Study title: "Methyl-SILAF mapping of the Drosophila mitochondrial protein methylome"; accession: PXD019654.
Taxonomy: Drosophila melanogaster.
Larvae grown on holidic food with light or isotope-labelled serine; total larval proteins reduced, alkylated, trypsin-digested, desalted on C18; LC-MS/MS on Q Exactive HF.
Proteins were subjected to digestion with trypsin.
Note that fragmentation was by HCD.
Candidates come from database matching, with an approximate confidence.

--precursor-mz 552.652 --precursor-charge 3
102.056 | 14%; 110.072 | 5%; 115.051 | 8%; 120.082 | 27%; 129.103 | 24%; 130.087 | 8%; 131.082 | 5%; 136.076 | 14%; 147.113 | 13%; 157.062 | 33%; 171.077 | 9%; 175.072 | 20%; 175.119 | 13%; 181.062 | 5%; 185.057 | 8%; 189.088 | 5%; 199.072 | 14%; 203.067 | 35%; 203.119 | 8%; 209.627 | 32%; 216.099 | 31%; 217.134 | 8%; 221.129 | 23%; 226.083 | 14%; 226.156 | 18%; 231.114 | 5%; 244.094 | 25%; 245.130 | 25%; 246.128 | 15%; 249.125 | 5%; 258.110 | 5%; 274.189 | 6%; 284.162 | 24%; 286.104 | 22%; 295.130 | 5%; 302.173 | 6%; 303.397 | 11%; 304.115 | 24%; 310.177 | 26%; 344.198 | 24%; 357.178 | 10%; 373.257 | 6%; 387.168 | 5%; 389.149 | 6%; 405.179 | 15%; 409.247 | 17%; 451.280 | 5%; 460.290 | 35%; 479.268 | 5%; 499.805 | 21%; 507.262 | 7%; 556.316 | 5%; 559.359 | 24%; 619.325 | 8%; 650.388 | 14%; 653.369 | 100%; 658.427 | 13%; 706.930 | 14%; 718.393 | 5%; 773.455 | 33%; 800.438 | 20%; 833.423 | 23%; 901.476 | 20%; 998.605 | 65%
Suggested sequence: NELSTLPKDVVSVVR, 0.99
Mods: none; Chemical formula: C72H126N20O24; Calculated mass: 1654.9254 Da; Intensity explained: 34%; Cleavages seen: 11 of 14; Species: Drosophila melanogaster; Stretches of unproven order: N1-E2, S4-L6
Peak labels:
102.056 | 14% "immonium E"; 110.072 | 5% "unknown"; 115.051 | 8% "unknown"; 120.082 | 27% "unknown"; 129.103 | 24% "unknown"; 130.087 | 8% "unknown"; 131.082 | 5% "unknown"; 136.076 | 14% "unknown"; 147.113 | 13% "unknown"; 157.062 | 33% "unknown"; 171.077 | 9% "unknown"; 175.072 | 20% "unknown"; 175.119 | 13% "y1"; 181.062 | 5% "unknown"; 185.057 | 8% "unknown"; 189.088 | 5% "unknown"; 199.072 | 14% "unknown"; 203.067 | 35% "unknown"; 203.119 | 8% "unknown"; 209.627 | 32% "unknown"; 216.099 | 31% "a2"; 217.134 | 8% "unknown"; 221.129 | 23% "unknown"; 226.083 | 14% "b2-H2O"; 226.156 | 18% "unknown"; 231.114 | 5% "unknown"; 244.094 | 25% "b2"; 245.130 | 25% "unknown"; 246.128 | 15% "unknown"; 249.125 | 5% "unknown"; 258.110 | 5% "unknown"; 274.189 | 6% "y2"; 284.162 | 24% "LST-H2O internal"; 286.104 | 22% "unknown"; 295.130 | 5% "unknown"; 302.173 | 6% "LST internal"; 303.397 | 11% "unknown"; 304.115 | 24% "unknown"; 310.177 | 26% "unknown"; 344.198 | 24% "unknown"; 357.178 | 10% "b3"; 373.257 | 6% "y3"; 387.168 | 5% "unknown"; 389.149 | 6% "unknown"; 405.179 | 15% "unknown"; 409.247 | 17% "unknown"; 451.280 | 5% "y8^2+"; 460.290 | 35% "y4"; 479.268 | 5% "unknown"; 499.805 | 21% "y9^2+"; 507.262 | 7% "unknown"; 556.316 | 5% "unknown"; 559.359 | 24% "y5"; 619.325 | 8% "unknown"; 650.388 | 14% "y12^2+"; 653.369 | 100% "unknown"; 658.427 | 13% "y6"; 706.930 | 14% "y13^2+"; 718.393 | 5% "unknown"; 773.455 | 33% "y7"; 800.438 | 20% "unknown"; 833.423 | 23% "unknown"; 901.476 | 20% "unknown"; 998.605 | 65% "y9"
Probably co-isolated: SDTFPFVYK (2+), giving y1 (147.113), b2 (203.067), b3 (304.115), y2 (310.177), y3 (409.247), y4 (556.316), y5 (653.369), y6 (800.438)